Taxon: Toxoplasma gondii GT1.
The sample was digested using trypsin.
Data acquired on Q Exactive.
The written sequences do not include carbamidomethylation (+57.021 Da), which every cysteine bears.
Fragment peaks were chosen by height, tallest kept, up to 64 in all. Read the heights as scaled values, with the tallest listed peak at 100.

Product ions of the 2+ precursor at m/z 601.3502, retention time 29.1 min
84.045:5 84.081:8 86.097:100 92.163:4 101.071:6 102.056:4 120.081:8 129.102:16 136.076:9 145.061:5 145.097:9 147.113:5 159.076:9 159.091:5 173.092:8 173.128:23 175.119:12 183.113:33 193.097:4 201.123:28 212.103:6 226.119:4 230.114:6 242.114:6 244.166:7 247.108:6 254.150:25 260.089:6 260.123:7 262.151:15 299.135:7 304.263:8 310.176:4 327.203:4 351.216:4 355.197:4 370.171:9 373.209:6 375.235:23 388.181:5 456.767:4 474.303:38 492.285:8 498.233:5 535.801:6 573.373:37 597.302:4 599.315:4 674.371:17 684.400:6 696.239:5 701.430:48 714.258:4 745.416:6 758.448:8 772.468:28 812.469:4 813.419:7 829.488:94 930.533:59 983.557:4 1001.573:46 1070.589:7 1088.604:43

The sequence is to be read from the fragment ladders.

Precursor: m/z 601.3502; charge: 2+; neutral mass: 1200.686 Da.

y ladder as read from the C-terminus, with water plus a proton (19.018) as the base:
y1 175.119: +156.101 = R
y2 262.151: +87.032 = S
y3 375.235: +113.084 = L/I
y4 474.303: +99.068 = V
y5 573.373: +99.070 = V
y6 701.430: +128.057 = Q
y7 772.468: +71.038 = A
y8 829.488: +57.020 = G
y9 930.533: +101.045 = T
y10 1001.573: +71.040 = A
y11 1088.604: +87.031 = S
Spacing between the final y ion and MH+: 113.09 = L/I

In the b series, reading runs from the N-terminus and begins at a proton (1.007):
b2 201.123: +200.116 = a gap that could be L/I + S, or T + V
b4 373.209: +172.086 = a gap that could be A + T

So the match is ISATGAQVVLSR, and its mass works out to 1200.683 Da. The masses do not tell L from I, so that choice is not read from the ladders.

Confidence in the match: 0.99
Peak labels: 86.097 L/I immonium; 829.488 y8; 930.533 y9; 701.430 y6; 1001.573 y10; 1088.604 y11; 474.303 y4; 573.373 y5; 183.113 b2-H2O; 201.123 b2; 772.468 y7; 254.150 b3-H2O; 173.128 a2; 375.235 y3; 262.151 y2; 175.119 y1; 159.076 int SA; 145.097 int AT-CO; 173.092 int AT; 492.285 y10-H2O++; 260.123 int SAT; 244.166 a3; 1070.589 y11-H2O; 242.114 int SAT-H2O; 373.209 b4; 101.071 Q immonium; 230.114 int ATG; 684.400 y6-NH3; 535.801 y11-H2O++; 212.103 int ATG-H2O; 84.045 Q-NH3 immonium; 983.557 y10-H2O; 812.469 y8-NH3; 327.203 int QVV; 456.767 y9-H2O++; 351.216 y6++; 355.197 b4-H2O